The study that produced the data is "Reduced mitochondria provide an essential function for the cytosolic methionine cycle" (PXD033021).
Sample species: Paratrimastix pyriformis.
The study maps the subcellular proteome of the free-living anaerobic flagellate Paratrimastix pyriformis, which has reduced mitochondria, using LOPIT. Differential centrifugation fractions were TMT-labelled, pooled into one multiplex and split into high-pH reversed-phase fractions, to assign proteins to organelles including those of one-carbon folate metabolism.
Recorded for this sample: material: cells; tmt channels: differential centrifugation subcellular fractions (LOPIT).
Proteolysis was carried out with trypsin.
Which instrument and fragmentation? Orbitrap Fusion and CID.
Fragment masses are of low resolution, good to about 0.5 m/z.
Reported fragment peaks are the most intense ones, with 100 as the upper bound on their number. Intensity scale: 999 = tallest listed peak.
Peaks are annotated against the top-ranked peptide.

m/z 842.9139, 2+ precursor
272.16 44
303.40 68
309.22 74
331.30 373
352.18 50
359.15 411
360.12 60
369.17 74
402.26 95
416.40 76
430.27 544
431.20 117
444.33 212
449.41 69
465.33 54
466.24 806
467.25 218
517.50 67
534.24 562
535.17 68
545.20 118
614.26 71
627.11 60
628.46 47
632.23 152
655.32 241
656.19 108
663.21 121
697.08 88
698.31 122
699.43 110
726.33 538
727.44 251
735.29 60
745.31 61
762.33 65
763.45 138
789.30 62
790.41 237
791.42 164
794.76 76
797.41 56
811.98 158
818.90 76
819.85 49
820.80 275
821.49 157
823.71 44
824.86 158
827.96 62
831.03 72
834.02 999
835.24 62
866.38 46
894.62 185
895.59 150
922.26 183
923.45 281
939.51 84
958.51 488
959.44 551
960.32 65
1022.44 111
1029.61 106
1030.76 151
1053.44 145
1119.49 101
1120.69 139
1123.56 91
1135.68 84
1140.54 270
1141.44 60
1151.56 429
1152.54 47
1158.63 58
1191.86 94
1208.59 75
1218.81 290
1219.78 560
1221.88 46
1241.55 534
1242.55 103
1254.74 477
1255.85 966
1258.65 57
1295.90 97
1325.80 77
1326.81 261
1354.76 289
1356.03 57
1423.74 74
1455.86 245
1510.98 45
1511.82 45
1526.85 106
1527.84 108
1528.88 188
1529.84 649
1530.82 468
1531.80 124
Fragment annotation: 331.30 b1, 416.40 a2, 444.33 b2, 517.50 a3, 534.24 y5, 535.17 y5 iso1, 614.26 b4-18, 663.21 y6, 762.33 y7, 763.45 b5, 834.02 precursor-18(2+), 923.45 b6, 1022.44 b7, 1053.44 y9, 1123.56 a8 or y10-17, 1140.54 y10, 1141.44 y10 iso1, 1151.56 b8, 1152.54 b8 iso1, 1208.59 b9, 1241.55 y11, 1242.55 y11 iso1, 1354.76 y12, 1423.74 b11
Leading candidate: [TMT6plex]-TITSMC[Carbamidomethyl]VEGSQSR (prob. 99%)
Modified residues: a TMT 6/10/11-plex tag on the N-terminus and carbamidomethylation on C6; Elemental formula: C64[13C]4H118N19[15N]O25S2; Calculated monoisotopic mass: 1683.8123 Da; Precursor mass error: +0.6 ppm; From protein: U3 small nucleolar RNA-associated protein 15 (PAPYR_1865, A0ABQ8UVH2); Protein positions: 298-310; Organism: Paratrimastix pyriformis; Order not shown by the fragments: S10-Q11, S12-R13